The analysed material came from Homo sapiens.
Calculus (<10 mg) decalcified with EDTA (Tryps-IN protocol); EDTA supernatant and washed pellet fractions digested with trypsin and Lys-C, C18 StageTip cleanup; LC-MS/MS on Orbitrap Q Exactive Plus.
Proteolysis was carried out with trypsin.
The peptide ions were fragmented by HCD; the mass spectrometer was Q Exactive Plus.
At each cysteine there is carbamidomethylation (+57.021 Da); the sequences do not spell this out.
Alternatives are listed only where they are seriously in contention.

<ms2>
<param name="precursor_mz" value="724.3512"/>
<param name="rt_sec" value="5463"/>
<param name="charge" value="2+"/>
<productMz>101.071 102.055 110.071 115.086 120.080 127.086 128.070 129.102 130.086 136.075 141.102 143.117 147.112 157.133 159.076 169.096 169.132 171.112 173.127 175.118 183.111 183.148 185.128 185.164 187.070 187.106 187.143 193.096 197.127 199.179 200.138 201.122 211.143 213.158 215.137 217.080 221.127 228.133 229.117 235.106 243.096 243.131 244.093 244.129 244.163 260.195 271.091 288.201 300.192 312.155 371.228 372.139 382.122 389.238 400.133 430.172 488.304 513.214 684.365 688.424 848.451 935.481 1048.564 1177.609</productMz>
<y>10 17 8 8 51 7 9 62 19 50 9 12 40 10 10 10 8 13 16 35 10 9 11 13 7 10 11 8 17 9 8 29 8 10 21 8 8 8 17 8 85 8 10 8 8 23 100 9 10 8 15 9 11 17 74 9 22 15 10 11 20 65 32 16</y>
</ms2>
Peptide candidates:
- [Delta:H(2)C(2)]-DEELSCTVVELK, probability 85%
- another sequence or form, probability 15%
Intensity explained: 62%
Backbone bonds with an ion: 9 of 11
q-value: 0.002
From protein: Alpha-1-antichymotrypsin (SERPINA3, P01011)
Position in protein: 256-267
Taxon: Homo sapiens
Measured neutral mass: 1446.688 Da
Peak identities:
m/z 147.112: y1
m/z 260.195: y2
m/z 389.238: y3
m/z 488.304: y4
m/z 688.424: y6
m/z 848.451: y7
m/z 935.481: y8
m/z 1048.564: y9
m/z 1177.609: y10
m/z 271.091: b2
m/z 400.133: b3
m/z 513.214: b4
m/z 129.102: y1-H2O
m/z 130.086: y1-NH3
m/z 371.228: y3-H2O
m/z 382.122: b3-H2O
m/z 243.096: a2
m/z 372.139: a3
m/z 173.127: internal LS-CO
m/z 183.111: internal LS-H2O
m/z 201.122: internal LS
m/z 215.137: internal EL-CO
m/z 229.117: internal VE
m/z 243.131: internal EL
m/z 300.192: internal TVV
m/z 102.055: Imm-E